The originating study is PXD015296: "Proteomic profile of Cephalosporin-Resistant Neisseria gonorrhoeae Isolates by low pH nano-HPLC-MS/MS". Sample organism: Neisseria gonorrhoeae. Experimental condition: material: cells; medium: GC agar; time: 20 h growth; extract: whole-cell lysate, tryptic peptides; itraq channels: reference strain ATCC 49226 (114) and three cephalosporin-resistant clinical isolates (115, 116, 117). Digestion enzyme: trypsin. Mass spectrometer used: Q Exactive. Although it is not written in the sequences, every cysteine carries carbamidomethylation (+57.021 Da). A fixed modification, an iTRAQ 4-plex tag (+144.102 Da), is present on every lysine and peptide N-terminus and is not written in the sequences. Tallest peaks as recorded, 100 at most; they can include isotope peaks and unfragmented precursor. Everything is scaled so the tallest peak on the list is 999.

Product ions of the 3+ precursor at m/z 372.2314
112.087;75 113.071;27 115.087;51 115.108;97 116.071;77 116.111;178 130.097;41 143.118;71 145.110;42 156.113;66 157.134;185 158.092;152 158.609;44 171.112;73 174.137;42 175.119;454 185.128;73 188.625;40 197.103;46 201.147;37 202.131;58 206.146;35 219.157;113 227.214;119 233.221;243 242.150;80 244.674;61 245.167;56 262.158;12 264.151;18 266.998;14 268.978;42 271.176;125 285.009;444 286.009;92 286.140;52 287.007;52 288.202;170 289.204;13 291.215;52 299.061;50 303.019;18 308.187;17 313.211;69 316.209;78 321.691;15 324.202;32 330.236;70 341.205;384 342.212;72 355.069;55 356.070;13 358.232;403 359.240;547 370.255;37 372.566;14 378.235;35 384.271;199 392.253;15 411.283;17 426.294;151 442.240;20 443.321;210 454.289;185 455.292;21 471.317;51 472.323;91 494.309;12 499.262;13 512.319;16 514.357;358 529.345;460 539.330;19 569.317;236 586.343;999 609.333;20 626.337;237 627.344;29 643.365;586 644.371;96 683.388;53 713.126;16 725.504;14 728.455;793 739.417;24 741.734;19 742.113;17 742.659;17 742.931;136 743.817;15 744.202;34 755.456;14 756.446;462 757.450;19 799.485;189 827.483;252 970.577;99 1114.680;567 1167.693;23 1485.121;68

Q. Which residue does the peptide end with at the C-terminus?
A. R, that is, arginine.

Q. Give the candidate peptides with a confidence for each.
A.
- GRLDGLAIR	99%

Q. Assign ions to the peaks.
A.
mz,ion
175.119,y1
288.202,y2
359.240,y3
472.323,y4
529.345,y5
202.131,b1
358.232,b2
471.317,b3
586.343,b4
643.365,b5
756.446,b6
827.483,b7
158.092,y1-NH3
271.176,y2-NH3
512.319,y5-NH3
341.205,b2-NH3
454.289,b3-NH3
569.317,b4-NH3
626.337,b5-NH3
739.417,b6-NH3
174.137,a1
330.236,a2
443.321,a3
728.455,a6
799.485,a7
1114.680,p
143.118,internal GL-CO
157.134,internal LA-CO
171.112,internal GL
185.128,internal LA
242.150,internal GLA
286.140,internal LDG
442.240,internal RLDG
112.087,Imm-R-NH3
145.110,intact tag
115.108,reporter ion
116.111,reporter ion
289.204,y2 isotope
342.212,b2-NH3 isotope
455.292,b3-NH3 isotope
627.344,b5-NH3 isotope
644.371,b5 isotope
757.450,b6 isotope

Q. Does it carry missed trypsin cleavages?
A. The sequence shows 1: after R2.

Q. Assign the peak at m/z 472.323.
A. The m/z 472.323 peak is y4, meaning the last 4 residues (LAIR), charge 1+.

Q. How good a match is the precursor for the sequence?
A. That is an error of -1.5 ppm, since the calculated m/z is 372.2320.